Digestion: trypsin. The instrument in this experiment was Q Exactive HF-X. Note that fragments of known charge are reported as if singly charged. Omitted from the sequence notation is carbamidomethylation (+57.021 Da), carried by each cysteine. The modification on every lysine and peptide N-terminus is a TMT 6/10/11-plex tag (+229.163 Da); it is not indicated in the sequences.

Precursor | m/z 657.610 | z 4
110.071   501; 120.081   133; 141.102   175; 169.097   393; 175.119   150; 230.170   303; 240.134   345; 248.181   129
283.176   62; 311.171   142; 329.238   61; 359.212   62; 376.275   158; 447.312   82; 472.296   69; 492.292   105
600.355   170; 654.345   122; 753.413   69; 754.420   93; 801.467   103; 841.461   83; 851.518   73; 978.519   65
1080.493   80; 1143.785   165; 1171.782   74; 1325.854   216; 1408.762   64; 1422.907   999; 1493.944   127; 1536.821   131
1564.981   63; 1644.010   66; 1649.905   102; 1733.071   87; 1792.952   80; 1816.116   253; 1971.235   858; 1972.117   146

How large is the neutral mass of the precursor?
The neutral mass is 2626.411 Da, from (m/z − 1.00728) × 4.

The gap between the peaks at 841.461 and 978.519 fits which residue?
The residue mass of histidine (H) is 137.059, which matches the gap of 137.058.

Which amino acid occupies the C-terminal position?
R, arginine.

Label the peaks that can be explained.
- 110.071: imm. H
- 120.081: imm. F
- 175.119: y1
- 230.170: tag ion
- 359.212: b1
- 472.296: b2
- 492.292: y4
- 600.355: b3
- 841.461: b6
- 978.519: b7
- 1408.762: y10
- 1536.821: y11
- 1649.905: y12

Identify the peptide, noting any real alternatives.
1. ELQPGSHIQSDKEIDAFVR (0.99)